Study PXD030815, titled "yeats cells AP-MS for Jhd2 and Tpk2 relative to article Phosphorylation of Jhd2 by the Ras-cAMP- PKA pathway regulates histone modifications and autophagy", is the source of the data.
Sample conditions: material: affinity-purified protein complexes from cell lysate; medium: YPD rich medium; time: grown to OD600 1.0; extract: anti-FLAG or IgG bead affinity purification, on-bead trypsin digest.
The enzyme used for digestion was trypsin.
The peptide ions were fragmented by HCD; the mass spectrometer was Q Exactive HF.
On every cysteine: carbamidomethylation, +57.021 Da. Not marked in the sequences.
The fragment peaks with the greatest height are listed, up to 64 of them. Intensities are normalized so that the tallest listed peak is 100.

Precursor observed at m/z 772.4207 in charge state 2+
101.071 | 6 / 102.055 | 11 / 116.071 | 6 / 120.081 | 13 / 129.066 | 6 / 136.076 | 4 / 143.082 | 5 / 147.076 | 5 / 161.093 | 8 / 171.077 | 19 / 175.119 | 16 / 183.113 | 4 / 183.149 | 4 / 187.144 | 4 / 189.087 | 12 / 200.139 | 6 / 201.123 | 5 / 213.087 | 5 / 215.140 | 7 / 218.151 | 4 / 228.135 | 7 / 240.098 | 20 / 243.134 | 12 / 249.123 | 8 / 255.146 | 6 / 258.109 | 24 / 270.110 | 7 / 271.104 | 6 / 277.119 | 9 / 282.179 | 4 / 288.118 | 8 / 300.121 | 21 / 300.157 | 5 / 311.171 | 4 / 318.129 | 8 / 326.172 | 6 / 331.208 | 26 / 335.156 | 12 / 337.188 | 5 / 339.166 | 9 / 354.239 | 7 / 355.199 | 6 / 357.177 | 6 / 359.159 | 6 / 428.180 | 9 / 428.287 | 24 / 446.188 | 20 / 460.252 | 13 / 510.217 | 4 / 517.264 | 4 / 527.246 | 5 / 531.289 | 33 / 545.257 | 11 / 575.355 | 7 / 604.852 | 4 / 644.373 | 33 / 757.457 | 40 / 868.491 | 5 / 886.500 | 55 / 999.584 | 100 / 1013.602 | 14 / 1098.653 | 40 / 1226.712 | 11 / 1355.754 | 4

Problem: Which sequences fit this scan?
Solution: STEQVLELLAEGVR, probability 99%

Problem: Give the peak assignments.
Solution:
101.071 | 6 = Imm-Q / 102.055 | 11 = Imm-E / 116.071 | 6 = ? / 120.081 | 13 = ? / 129.066 | 6 = ? / 136.076 | 4 = ? / 143.082 | 5 = ? / 147.076 | 5 = ? / 161.093 | 8 = a2 / 171.077 | 19 = b2-H2O / 175.119 | 16 = y1 / 183.113 | 4 = ? / 183.149 | 4 = ? / 187.144 | 4 = ? / 189.087 | 12 = b2 / 200.139 | 6 = internal QV-CO / 201.123 | 5 = ? / 213.087 | 5 = ? / 215.140 | 7 = internal LE-CO / 218.151 | 4 = ? / 228.135 | 7 = internal QV / 240.098 | 20 = internal EQ-H2O / 243.134 | 12 = internal LE / 249.123 | 8 = ? / 255.146 | 6 = ? / 258.109 | 24 = internal EQ / 270.110 | 7 = ? / 271.104 | 6 = ? / 277.119 | 9 = ? / 282.179 | 4 = ? / 288.118 | 8 = ? / 300.121 | 21 = b3-H2O / 300.157 | 5 = ? / 311.171 | 4 = ? / 318.129 | 8 = b3 / 326.172 | 6 = ? / 331.208 | 26 = y3 / 335.156 | 12 = ? / 337.188 | 5 = ? / 339.166 | 9 = internal EQV-H2O / 354.239 | 7 = ? / 355.199 | 6 = ? / 357.177 | 6 = internal EQV / 359.159 | 6 = internal TEQ / 428.180 | 9 = b4-H2O / 428.287 | 24 = ? / 446.188 | 20 = b4 / 460.252 | 13 = y4 / 510.217 | 4 = ? / 517.264 | 4 = a5 / 527.246 | 5 = b5-H2O / 531.289 | 33 = y5 / 545.257 | 11 = b5 / 575.355 | 7 = ? / 604.852 | 4 = y11-H2O++ / 644.373 | 33 = y6 / 757.457 | 40 = y7 / 868.491 | 5 = y8-H2O / 886.500 | 55 = y8 / 999.584 | 100 = y9 / 1013.602 | 14 = ? / 1098.653 | 40 = y10 / 1226.712 | 11 = y11 / 1355.754 | 4 = y12

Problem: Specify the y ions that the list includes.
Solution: y1, y3, y4, y5, y6, y7, y8, y9, y10, y11 and y12.

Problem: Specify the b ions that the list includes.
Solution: b2, b3, b4 and b5.